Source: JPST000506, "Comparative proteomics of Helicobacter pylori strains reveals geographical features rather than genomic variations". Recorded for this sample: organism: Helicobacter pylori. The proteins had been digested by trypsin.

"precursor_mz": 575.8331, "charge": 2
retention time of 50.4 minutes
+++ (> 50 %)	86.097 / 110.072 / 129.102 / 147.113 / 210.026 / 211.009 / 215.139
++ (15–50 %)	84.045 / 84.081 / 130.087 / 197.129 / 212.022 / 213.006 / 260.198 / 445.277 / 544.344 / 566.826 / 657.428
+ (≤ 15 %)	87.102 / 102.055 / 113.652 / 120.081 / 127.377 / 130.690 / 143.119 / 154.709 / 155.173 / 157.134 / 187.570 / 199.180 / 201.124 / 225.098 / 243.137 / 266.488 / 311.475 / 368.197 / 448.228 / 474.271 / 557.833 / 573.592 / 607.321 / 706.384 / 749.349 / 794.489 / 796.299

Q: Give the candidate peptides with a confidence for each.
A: ELNHLVGQIK (0.99)

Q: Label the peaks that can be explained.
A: 147.113 y1; 260.198 y2; 445.277 y4; 544.344 y5; 657.428 y6; 794.489 y7; 243.137 b2; 607.321 b5; 706.384 b6; 129.102 y1-H2O; 130.087 y1-NH3; 102.055 a1; 215.139 a2; 566.826 prec-H2O^2; 84.045 Imm-E-H2O; 84.081 Imm-K-NH3; 86.097 Imm-L/I; 110.072 Imm-H

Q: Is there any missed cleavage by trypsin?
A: It has none.

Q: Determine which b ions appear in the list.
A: b2, b5 and b6.

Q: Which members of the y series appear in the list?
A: y1, y2, y4, y5, y6 and y7.